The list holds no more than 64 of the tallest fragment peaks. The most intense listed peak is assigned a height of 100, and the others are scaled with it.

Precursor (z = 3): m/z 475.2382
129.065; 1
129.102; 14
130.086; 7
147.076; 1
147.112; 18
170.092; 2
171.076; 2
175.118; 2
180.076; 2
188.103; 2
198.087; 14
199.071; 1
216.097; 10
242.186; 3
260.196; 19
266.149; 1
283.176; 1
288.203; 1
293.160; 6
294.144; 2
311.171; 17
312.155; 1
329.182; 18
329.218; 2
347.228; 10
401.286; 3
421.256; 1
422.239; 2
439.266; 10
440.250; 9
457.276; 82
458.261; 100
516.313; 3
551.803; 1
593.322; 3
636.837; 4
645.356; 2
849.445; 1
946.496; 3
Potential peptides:
- SSM[Oxidation]RPGFEDIIR (probable)
PTMs: oxidation on M3
Elemental formula: C60H98N18O20S
Precursor mass error: +0.2 ppm
Cleavages seen: 8 of 11
From protein: Nuclear receptor coactivator 3 (NCOA3, Q9Y6Q9)
Residues: 287-298
Species: Homo sapiens
Precursor neutral mass: 1422.693 Da
Order taken from the database: S1-M3, G6-F7
Fragment ions:
129.065; 1 = n/a
129.102; 14 = n/a
130.086; 7 = n/a
147.076; 1 = a2
147.112; 18 = n/a
170.092; 2 = n/a
171.076; 2 = n/a
175.118; 2 = y1
180.076; 2 = n/a
188.103; 2 = n/a
198.087; 14 = n/a
199.071; 1 = n/a
216.097; 10 = n/a
242.186; 3 = n/a
260.196; 19 = n/a
266.149; 1 = n/a
283.176; 1 = n/a
288.203; 1 = y2
293.160; 6 = n/a
294.144; 2 = n/a
311.171; 17 = n/a
312.155; 1 = n/a
329.182; 18 = n/a
329.218; 2 = n/a
347.228; 10 = n/a
401.286; 3 = y3
421.256; 1 = n/a
422.239; 2 = n/a
439.266; 10 = n/a
440.250; 9 = n/a
457.276; 82 = n/a
458.261; 100 = n/a
516.313; 3 = y4
551.803; 1 = y9^2+
593.322; 3 = n/a
636.837; 4 = n/a
645.356; 2 = y5
849.445; 1 = y7
946.496; 3 = y8

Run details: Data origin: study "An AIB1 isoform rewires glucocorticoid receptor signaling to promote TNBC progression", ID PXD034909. Species: Homo sapiens. Experimental condition: strain: HEK-293T; material: cells; genotype: transient overexpression of murine AIB1 exon 5 skipped isoform (AIB1∆5); time: 24 h after transfection; treatment: pull-down with anti-AIB1 antibody; extract: AIB1 immunoprecipitate. The peptides result from digestion with trypsin. Setup: Orbitrap Fusion Lumos, HCD.